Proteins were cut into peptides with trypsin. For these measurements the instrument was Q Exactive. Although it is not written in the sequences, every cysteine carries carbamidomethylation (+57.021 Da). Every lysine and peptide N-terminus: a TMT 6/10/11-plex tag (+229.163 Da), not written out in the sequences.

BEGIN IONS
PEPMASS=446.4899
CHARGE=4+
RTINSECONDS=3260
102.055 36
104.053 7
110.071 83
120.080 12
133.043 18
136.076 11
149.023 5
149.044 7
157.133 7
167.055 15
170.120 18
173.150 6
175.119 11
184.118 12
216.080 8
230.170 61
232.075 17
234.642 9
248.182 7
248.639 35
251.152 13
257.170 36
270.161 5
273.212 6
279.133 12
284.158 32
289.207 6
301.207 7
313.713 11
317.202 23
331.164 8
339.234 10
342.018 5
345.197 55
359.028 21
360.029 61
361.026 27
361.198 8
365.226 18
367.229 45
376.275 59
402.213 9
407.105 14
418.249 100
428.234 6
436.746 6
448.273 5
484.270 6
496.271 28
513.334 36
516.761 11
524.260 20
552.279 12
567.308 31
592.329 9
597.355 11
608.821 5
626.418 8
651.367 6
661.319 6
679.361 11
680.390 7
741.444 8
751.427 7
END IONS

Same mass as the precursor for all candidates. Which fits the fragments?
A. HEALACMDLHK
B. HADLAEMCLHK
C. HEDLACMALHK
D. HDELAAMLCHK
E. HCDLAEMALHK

A, sequence HEALACMDLHK. Totals of matched b and y ions: 18 for A, 7 for B, 9 for C, 5 for D and 7 for E.

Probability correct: 0.99
Assignments: 376.275 (y_1) | 513.334 (y_2) | 257.170 (y_2++) | 626.418 (y_3) | 313.713 (y_3++) | 741.444 (y_4) | 436.746 (y_5++) | 516.761 (y_6++) | 552.279 (y_7++) | 608.821 (y_8++) | 367.229 (b_1) | 184.118 (b_1++) | 496.271 (b_2) | 248.639 (b_2++) | 567.308 (b_3) | 284.158 (b_3++) | 680.390 (b_4) | 751.427 (b_5) | 428.234 (y_5-NH3++) | 339.234 (a_1) | 232.075 (internal-AC) | 251.152 (internal-LH) | 407.105 (internal-CMD) | 102.055 (imm E) | 104.053 (imm M) | 110.071 (imm H) | 133.043 (imm C(cam)) | 230.170 (intact tag)